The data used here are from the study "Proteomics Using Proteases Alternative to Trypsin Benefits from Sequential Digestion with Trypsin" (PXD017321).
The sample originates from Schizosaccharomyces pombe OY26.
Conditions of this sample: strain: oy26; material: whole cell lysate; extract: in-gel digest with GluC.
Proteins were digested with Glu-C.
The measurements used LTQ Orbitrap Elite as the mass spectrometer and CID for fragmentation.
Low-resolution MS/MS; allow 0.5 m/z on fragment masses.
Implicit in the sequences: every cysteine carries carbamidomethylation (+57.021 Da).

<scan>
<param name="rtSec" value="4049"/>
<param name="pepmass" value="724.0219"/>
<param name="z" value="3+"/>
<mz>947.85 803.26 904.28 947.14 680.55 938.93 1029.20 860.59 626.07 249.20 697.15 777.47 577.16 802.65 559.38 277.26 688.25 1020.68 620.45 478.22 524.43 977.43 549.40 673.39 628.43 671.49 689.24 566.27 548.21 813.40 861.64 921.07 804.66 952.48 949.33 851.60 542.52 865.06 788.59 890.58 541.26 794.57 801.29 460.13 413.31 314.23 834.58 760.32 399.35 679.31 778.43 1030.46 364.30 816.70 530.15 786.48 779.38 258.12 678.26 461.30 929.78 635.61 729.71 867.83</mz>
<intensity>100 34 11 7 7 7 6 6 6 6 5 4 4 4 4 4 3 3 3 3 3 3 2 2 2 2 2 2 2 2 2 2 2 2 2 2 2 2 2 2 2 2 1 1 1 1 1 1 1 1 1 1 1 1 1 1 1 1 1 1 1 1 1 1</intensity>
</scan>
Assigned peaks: a2 249.20; b2 277.26; b10-H2O++ 524.43; b5 566.27; y13++ 697.15; y7 777.47; y15++ 803.26; y17++ 904.28; y18++ 947.85; y9 977.43; y19++ 1029.20
First choice: LYSSDPDTSVKSITNKATNE
Est. probability: 99%
Theoretical neutral mass: 2169.0437 Da; Precursor error: +0.1 ppm; Intensity explained: 59%; Bonds covered: 7 of 19; Protein match: Dynamin-related protein dnm1 (dnm1, Q09748); Precursor neutral mass: 2169.044 Da; Residues whose order the peaks leave open: S4-D5, P6-D7, T8-K11, S12-I13, T14-E20